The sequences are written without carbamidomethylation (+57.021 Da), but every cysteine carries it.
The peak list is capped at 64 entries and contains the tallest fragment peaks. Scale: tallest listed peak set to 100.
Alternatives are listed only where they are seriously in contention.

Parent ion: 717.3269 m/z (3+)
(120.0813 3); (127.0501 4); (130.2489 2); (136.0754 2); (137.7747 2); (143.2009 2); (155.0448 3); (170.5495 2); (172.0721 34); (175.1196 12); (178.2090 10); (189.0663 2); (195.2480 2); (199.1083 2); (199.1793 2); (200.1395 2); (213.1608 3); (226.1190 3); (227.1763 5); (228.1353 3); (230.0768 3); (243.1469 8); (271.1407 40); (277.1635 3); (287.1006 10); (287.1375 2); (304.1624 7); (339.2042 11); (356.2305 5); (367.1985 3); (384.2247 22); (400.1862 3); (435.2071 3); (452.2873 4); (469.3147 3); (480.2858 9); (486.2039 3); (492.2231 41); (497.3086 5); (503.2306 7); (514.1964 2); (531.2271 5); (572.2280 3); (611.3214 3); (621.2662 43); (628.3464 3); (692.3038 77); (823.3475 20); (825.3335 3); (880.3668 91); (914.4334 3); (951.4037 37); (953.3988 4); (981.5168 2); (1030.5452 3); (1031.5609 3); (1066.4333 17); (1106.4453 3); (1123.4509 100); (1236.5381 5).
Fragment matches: 175.1196 (y1), 304.1624 (y2), 435.2071 (y3), 492.2231 (y4), 621.2662 (y5), 692.3038 (y6), 823.3475 (y7), 880.3668 (y8), 951.4037 (y9), 1066.4333 (y10), 1123.4509 (y11), 1236.5381 (y12), 172.0721 (b2), 271.1407 (b3), 384.2247 (b4), 497.3086 (b5), 628.3464 (b6), 914.4334 (b9), 287.1375 (y2-NH3), 155.0448 (b2-NH3), 367.1985 (b4-NH3), 480.2858 (b5-NH3), 611.3214 (b6-NH3), 243.1469 (a3), 356.2305 (a4), 469.3147 (a5), 199.1793 (internal LL-CO), 200.1395 (internal NI-CO), 213.1608 (internal VL), 227.1763 (internal LL), 228.1353 (internal NI), 230.0768 (internal DN), 287.1006 (internal GDN), 400.1862 (internal GDNI)
Proposed sequence: GNVLLMGDNIGDAGMAEGMER
Posterior probability: 99%
Formula: C86H144N26O32S3; Calculated monoisotopic mass: 2148.9602 Da; Matched intensity: 87%; Backbone bonds with an ion: 17 of 20; Protein match: 5'-nucleotidase (LOC113508579, A0A7E5X2R7); Position in protein: 229-249; Protein's organism: Trichoplusia ni; Order not shown by the fragments: G1-N2, G7-N9

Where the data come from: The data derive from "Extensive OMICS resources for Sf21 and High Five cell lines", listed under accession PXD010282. Species in the dataset: Spodoptera frugiperda and Trichoplusia ni. Recorded for this sample: strain: High Five; material: cells; extract: tryptic peptides, high pH reversed-phase prefractionated; method: MaxQuant Andromeda peak list, HCD FTMS. Cleavage enzyme: trypsin. Processing: isotope clusters collapsed and converted to charge 1; other peaks left as measured.